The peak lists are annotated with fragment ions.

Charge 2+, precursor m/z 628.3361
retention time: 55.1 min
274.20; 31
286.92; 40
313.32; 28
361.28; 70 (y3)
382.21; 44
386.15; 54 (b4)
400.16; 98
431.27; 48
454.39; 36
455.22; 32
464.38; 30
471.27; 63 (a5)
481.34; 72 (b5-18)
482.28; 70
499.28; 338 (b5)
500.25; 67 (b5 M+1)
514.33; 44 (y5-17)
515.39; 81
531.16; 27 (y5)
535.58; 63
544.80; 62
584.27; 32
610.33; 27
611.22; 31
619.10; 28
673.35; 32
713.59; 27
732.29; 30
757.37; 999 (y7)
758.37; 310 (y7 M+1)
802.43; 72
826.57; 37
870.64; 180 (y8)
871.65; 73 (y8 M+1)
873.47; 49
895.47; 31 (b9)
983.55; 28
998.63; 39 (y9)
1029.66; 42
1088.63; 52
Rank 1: VSAQLPEAVADR (near certain, 99%)
Modified residues: none; Calculated mass: 1254.6568 Da; Mass error: +0.7 ppm; Explained intensity: 67%; Backbone bonds with an ion: 5 of 11; From protein: NADH-quinone oxidoreductase subunit C (nuoC, A0A4Y6CT84); Residues: 4-15; Protein's organism: Myxococcus xanthus; Observed mass: 1254.658 Da; Residues the ladder does not order: V1-A3, P6-E7, A8-V9, A10-R12

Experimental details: Sample organism: Myxococcus xanthus DK 1622. Proteomics of Myxococcus xanthus colony boundaries formed between wild-type DK1622 and the incompatible immunity mutant ΔMXAN_0049 on agar plates. Cells from the boundary zone are compared with cells from non-boundary interaction zones (DK1622 against DK1622 and ΔMXAN_0049 against ΔMXAN_0049), with three biological replicates each. Colony cells at interaction zone scraped from CTT agar, sonicated in PBS, reduced/alkylated, filter desalted, trypsin in-solution digest, ZipTip C18; nano-LC C18 (Reprosil) 120 min gradient, LTQ Orbitrap Velos Pro, DDA top10 CID. Recorded for this sample: strain: DK1622; material: colony cells from interaction zone; medium: CTT agar (1.5%); pairing: wild type with wild type (non-boundary); genotype: wild type. Digested with trypsin. Acquired on LTQ Orbitrap Velos with CID. The fragment scans are low resolution (about ±0.5 m/z).